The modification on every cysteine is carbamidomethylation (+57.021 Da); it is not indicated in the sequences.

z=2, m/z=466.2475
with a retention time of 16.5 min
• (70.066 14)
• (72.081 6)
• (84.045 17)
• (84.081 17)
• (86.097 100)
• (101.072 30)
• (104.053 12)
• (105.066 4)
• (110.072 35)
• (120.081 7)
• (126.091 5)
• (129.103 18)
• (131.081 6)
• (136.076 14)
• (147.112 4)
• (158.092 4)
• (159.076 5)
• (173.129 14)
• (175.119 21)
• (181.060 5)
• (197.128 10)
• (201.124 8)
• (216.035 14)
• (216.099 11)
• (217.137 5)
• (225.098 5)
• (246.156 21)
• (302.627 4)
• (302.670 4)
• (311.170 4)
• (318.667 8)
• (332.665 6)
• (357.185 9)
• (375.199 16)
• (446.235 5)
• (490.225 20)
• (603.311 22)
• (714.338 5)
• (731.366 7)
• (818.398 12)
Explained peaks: 175.119 y1, 246.156 y2, 375.199 y3, 490.225 y4, 603.311 y5, 731.366 y6, 818.398 y7, 201.124 b2, 158.092 y1-NH3, 357.185 y3-H2O, 714.338 y6-NH3, 311.170 b3-H2O, 173.129 a2, 216.099 internal-SQ, 84.045 imm. E-H2O, 86.097 imm. L/I, 101.072 imm. Q
Candidate: LSQIDEAR - 99%
Error: +3.6 ppm; Bonds covered: 7 of 7; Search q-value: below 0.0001; Organism: Echinococcus multilocularis; Precursor neutral mass: 930.480 Da; Order not fixed by the main ion series: none

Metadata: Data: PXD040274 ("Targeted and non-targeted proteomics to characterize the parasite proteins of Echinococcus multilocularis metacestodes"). Taxonomy: Echinococcus multilocularis. The sample: material: metacestode vesicle tissue; method: nanoLC C18, Q Exactive, data-dependent label-free. The digestion used trypsin. Fragment ions were generated by HCD.